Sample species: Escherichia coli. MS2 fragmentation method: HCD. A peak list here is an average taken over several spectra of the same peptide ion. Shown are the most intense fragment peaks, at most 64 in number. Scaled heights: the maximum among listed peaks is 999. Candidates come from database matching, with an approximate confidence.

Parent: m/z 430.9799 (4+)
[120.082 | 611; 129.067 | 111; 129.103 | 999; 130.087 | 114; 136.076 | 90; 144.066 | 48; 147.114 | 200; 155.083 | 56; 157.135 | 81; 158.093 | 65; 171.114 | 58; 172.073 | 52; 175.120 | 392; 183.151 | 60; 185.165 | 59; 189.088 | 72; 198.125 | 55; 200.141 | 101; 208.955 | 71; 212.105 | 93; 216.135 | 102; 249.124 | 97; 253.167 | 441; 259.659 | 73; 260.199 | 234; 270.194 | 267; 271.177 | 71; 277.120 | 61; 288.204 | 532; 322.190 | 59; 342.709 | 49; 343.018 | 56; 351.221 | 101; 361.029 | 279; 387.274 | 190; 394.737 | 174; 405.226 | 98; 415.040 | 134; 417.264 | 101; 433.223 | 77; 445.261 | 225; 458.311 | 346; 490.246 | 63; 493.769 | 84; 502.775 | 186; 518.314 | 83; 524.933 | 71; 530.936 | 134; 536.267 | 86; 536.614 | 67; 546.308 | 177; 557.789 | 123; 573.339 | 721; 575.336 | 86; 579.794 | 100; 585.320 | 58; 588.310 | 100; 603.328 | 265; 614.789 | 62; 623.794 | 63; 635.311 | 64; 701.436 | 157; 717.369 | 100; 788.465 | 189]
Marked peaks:
- y1 +R, 175.120
- y2 +L, 288.204
- y3 +V, 387.274
- y4 +A, 458.311
- y5 +D, 573.339
- y6 +K, 701.436
- y6^2, 351.221
- y7 +S, 788.465
- y7^2, 394.737
- y8^2 +T, 445.261
- y9^2 +D, 502.775
- y11^2 +GN, 588.310
- y14^3 +RFE, 536.614
- b2 +IR, 270.194
- b3 +F, 417.264
- b4 +E, 546.308
- b5 +G, 603.328
- b6 +N, 717.369
- y1-17, 158.093
- y2-17, 271.177
- y6-17^2, 342.709
- y9-18^2, 493.769
- y11-17^2, 579.794
- b2-17, 253.167
- b5-18, 585.320
- b11-17^2, 623.794
- a4, 518.314
- a5, 575.336
- internal AV, 171.114
- internal GN, 172.073
- internal TS, 189.088
- internal SK-18, 198.125
- internal SK, 216.135
- internal FE-28, 249.124
- internal FE, 277.120
- internal RFE, 433.223
- internal RFEG, 490.246
- Imm-F, 120.082
Likeliest peptide: IRFEGNDTSKDAVLR (secure)
PTMs: none
Calculated monoisotopic mass: 1719.8904 Da
Backbone bonds with an ion: 14 of 14
Species: Escherichia coli
Order not shown by the fragments: none